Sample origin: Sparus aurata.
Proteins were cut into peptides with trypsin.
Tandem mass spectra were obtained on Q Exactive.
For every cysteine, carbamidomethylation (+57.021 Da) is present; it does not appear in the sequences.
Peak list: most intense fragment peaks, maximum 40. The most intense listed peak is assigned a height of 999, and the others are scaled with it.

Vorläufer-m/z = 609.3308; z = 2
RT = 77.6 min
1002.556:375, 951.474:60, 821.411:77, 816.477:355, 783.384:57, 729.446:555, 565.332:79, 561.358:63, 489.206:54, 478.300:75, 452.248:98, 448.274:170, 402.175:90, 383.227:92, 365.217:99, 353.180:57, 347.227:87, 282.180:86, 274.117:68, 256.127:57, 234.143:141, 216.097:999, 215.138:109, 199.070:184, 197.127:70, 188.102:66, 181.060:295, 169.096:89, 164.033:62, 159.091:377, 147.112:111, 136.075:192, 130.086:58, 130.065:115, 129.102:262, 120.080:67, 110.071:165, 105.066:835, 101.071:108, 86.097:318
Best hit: SQWSPALTISK [99%]
Modifications: none | Molecular formula: C55H88N14O17 | Precursor mass error: +1.5 ppm | Matched intensity: 68% | Order taken from the database: S1-Q2, P5-A6
Assigned peaks: 147.112 (y1), 234.143 (y2), 347.227 (y3), 448.274 (y4), 561.358 (y5), 729.446 (y7), 816.477 (y8), 1002.556 (y9), 216.097 (b2), 402.175 (b3), 489.206 (b4), 129.102 (y1-H2O), 130.086 (y1-NH3), 199.070 (b2-NH3), 188.102 (a2), 169.096 (int PA), 197.127 (int LT-H2O), 215.138 (int LT), 256.127 (int SPA), 274.117 (int WS), 282.180 (int PAL), 383.227 (int PALT), 86.097 (imm. L/I), 101.071 (imm. Q), 159.091 (imm. W)